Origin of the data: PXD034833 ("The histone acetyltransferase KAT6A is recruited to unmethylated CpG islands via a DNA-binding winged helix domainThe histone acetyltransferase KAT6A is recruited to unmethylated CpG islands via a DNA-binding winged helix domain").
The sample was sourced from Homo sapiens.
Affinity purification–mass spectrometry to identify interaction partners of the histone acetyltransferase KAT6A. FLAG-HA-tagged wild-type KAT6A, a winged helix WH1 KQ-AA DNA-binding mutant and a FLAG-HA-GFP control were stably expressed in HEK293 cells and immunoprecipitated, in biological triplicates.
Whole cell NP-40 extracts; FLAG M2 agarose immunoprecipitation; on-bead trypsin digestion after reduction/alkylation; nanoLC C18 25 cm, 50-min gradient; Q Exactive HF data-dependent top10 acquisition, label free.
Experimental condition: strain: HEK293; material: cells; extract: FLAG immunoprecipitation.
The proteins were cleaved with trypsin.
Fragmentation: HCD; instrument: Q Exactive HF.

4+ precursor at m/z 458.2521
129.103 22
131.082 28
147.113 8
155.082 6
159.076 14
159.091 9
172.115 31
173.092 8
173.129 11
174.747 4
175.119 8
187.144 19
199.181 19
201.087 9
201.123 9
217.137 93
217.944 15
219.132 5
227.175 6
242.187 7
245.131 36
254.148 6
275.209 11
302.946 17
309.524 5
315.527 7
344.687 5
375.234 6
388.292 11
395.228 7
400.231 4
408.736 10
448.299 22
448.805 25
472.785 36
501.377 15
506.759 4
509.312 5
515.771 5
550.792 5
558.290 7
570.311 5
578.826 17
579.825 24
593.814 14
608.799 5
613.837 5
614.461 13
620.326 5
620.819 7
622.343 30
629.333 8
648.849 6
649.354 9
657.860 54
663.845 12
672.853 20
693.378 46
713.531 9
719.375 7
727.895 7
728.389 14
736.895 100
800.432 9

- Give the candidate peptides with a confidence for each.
  MLISAASPDIRDREKK (confidence 0.99)

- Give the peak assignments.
  147.113 -> y1 | 275.209 -> y2 | 472.785 -> y7²⁺ | 315.527 -> y7³⁺ | 578.826 -> y9²⁺ | 622.343 -> y10²⁺ | 657.860 -> y11²⁺ | 693.378 -> y12²⁺ | 736.895 -> y13²⁺ | 245.131 -> b2 | 129.103 -> y1-H2O | 570.311 -> y9-NH3²⁺ | 613.837 -> y10-NH3²⁺ | 648.849 -> y11-H2O²⁺ | 649.354 -> y11-NH3²⁺ | 727.895 -> y13-H2O²⁺ | 728.389 -> y13-NH3²⁺ | 217.137 -> a2 | 131.082 -> internal-SA-CO | 159.076 -> internal-SA | 173.129 -> internal-IS-CO | 199.181 -> internal-LI-CO | 201.123 -> internal-IS | 227.175 -> internal-LI
Probably co-isolated: EAVLLLKK/2 at m/z 457.31, with 201.087 -> b2 | 388.292 -> y3 | 501.377 -> y4 | 614.461 -> y5 | 713.531 -> y6